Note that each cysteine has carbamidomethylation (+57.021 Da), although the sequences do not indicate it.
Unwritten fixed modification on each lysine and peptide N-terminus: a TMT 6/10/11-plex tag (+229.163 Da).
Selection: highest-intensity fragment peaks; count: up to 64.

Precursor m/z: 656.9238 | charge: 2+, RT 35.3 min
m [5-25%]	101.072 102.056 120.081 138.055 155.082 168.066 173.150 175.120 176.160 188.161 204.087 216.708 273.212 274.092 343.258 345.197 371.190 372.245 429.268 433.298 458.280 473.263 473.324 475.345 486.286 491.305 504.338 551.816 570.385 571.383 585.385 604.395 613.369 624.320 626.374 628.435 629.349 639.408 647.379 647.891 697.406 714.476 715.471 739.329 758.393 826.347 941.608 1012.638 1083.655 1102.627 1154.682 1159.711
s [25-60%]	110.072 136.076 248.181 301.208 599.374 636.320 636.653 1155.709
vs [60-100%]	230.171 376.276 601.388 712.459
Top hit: AAGGLLPAGK, 99%
Precursor mass error: +3.8 ppm; Share of listed intensity explained: 48%; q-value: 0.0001; Protein match: Striatin-interacting protein 1 (Strip1, G3V8E2); Position in protein: 93-102; Residues whose order the peaks leave open: none
Labelled peaks: 230.171: tag ion | 601.388: y4 | 376.276: y1 | 712.459: b6 | 599.374: b5 | 301.208: b1 | 714.476: y5 | 433.298: y2 | 372.245: b2 | 1012.638: y9 | 486.286: b4 | 273.212: a1 | 941.608: y8 | 571.383: a5 | 429.268: b3 | 504.338: y3

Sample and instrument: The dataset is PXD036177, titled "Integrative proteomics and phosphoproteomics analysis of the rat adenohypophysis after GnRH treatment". Organism: Rattus norvegicus. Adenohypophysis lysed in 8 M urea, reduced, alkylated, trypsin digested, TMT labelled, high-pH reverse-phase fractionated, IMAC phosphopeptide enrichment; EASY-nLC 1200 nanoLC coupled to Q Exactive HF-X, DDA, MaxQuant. The sample: material: adenohypophysis; multiplexed conditions: negative control and GnRH (gonadorelin) treated. For digestion, trypsin was used. Fragmented by HCD.